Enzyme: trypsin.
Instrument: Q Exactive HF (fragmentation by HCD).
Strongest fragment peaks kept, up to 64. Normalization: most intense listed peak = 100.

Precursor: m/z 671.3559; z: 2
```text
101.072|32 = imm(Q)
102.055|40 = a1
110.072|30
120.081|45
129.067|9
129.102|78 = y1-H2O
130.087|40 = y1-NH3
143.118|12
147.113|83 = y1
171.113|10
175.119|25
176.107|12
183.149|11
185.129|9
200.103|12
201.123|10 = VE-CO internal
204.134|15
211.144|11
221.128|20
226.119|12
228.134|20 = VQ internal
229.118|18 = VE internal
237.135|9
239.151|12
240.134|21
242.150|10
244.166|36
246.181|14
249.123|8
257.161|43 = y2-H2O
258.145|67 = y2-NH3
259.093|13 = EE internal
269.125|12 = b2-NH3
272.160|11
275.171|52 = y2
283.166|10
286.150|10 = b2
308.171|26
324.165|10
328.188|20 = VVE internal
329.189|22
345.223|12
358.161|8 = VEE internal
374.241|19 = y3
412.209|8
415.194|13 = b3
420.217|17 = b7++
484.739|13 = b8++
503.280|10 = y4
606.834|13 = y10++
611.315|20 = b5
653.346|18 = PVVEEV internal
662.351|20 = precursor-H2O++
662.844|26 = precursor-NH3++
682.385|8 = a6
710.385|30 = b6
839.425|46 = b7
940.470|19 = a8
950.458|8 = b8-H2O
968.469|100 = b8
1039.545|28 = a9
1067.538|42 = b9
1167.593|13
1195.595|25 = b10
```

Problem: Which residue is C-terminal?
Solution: Lysine, written K.

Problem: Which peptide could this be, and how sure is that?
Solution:
  EREPVVEEVQK, almost certain

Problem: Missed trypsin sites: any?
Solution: The number of missed sites is 1: after R2.

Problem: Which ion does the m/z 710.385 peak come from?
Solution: The peak at m/z 710.385 belongs to b6, i.e. the first 6 residues (EREPVV), charge 1+.

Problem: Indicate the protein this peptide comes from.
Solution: ZZ-type domain-containing protein (sqst-1, Q22436, Caenorhabditis elegans), residues 163 to 173.

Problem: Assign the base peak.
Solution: m/z 968.469: b8, the first 8 residues (EREPVVEE), charge 1+.